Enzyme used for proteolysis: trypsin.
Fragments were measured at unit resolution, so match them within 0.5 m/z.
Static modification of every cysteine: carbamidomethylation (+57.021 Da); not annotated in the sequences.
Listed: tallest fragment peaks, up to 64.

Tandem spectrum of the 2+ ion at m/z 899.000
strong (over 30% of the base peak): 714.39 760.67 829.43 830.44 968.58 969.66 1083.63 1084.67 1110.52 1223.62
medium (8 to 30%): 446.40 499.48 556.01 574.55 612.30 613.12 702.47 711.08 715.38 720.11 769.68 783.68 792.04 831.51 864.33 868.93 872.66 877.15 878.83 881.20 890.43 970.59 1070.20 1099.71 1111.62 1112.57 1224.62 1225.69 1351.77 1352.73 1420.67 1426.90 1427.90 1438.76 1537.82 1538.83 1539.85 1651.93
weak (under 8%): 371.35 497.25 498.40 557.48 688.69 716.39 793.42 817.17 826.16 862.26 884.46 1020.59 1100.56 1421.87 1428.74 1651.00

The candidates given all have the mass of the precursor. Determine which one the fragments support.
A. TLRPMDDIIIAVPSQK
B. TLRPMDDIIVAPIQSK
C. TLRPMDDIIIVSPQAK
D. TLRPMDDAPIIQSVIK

The answer is D.

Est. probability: 99%
Assignments: y4 446.40; y5 574.55; y9 968.58; y10 1083.63; y13 1426.90; y14++ 792.04; b3 371.35; b6 714.39; b7 829.43; b9++ 499.48; b10 1110.52; b10++ 556.01; b11 1223.62; b11++ 612.30; b12 1351.77; b13 1438.76; b13++ 720.11; b14 1537.82; b15 1651.00; b15++ 826.16; y5-NH3 557.48; b13-H2O 1420.67; b6 isotope 715.38; b7 isotope 830.44; y9 isotope 969.66; y10 isotope 1084.67; b10 isotope 1111.62; b11 isotope 1224.62; b12 isotope 1352.73; y13 isotope 1427.90; b14 isotope 1538.83; b15 isotope 1651.93